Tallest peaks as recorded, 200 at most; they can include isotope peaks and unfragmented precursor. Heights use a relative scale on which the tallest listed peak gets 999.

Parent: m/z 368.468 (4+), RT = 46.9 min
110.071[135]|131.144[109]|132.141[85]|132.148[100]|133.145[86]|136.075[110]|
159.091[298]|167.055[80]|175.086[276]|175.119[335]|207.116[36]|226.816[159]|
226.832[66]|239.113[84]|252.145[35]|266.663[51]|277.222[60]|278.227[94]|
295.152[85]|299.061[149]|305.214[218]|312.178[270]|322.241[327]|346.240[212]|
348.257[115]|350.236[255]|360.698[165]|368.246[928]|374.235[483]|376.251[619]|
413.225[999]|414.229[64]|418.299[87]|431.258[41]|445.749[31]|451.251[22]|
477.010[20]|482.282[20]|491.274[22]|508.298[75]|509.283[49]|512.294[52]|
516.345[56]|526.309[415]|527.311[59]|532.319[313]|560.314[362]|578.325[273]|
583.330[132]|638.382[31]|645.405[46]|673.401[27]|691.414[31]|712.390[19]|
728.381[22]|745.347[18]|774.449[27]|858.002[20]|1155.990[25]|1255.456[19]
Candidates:
1. (tmtpro)-LYGIHAVTHR: 99%
Elemental formula: C61[13C]7H108N18[15N]2O16 | Backbone bonds with an ion: 9 of 9
Marked peaks:
- y3, 413.225
- y1, 175.119
- y2, 312.178
- tag ion, 305.214
- y6^2+, 360.698
- immonium H, 110.071
- y5, 583.330
- immonium Y, 136.075
- reporter, 131.144
- reporter, 132.148
- b1, 418.299
- reporter, 133.145
- reporter, 132.141
- y2-17, 295.152
- y3 M+1, 414.229
- y4, 512.294
- y3^2+, 207.116
- y8^2+, 445.749
- b3, 638.382

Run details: The enzyme used for digestion was trypsin. Acquisition instrument: Orbitrap Fusion Lumos.